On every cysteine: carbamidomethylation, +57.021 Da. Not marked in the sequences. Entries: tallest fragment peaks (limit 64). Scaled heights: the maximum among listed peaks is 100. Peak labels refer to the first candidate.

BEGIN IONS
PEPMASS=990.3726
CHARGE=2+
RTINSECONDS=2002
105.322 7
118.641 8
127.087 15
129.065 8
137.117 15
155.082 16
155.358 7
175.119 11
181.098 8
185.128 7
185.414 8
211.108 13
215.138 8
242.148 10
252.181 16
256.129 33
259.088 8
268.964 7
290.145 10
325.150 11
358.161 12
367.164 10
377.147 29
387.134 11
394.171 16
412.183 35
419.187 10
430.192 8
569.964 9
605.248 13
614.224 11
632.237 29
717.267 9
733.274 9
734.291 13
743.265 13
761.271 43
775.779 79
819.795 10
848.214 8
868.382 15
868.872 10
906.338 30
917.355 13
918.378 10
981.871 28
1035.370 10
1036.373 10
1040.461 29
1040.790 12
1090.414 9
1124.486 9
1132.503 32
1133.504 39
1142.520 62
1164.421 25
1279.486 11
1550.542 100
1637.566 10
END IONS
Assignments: 127.09 [a2] | 155.08 [b2] | 175.12 [y1] | 256.13 [b3] | 290.15 [y2] | 325.15 [b4-H2O] | 387.13 [int. PCE] | 412.18 [b5-H2O] | 419.19 [y3] | 430.19 [b5] | 605.25 [y5] | 717.27 [y6-NH3] | 734.29 [y6] | 775.78 [y13(2+)] | 906.34 [y8] | 981.87 [parent-NH3(2+)] | 1035.37 [y9] | 1036.37 [y9 iso1] | 1164.42 [y10] | 1550.54 [y13] | 1637.57 [y14]
ID: GPTSSPCEEEGDEGEEDR [0.99]
Mods: only the fixed ones
Mass error: -1.4 ppm
Cleavages seen: 12 of 17
Protein match: Zinc finger CCCH domain-containing protein 18 (ZC3H18, Q86VM9)
Position in protein: 91-108
Residues the ladder does not order: G1-P2, P6-E8, G11-D12, G14-E15

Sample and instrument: Source organism: Homo sapiens. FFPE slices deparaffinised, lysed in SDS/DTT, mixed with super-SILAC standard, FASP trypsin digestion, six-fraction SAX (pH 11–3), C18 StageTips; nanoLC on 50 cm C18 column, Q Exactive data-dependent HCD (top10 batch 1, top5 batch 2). Sample details: material: formalin-fixed paraffin-embedded tumor tissue; clinical group: diffuse large B-cell lymphoma; mixed: patient tumor and super-SILAC cell line standard; extract: tryptic peptides, strong anion exchange fractionation. Proteins were proteolysed with trypsin. The method of fragmentation was HCD.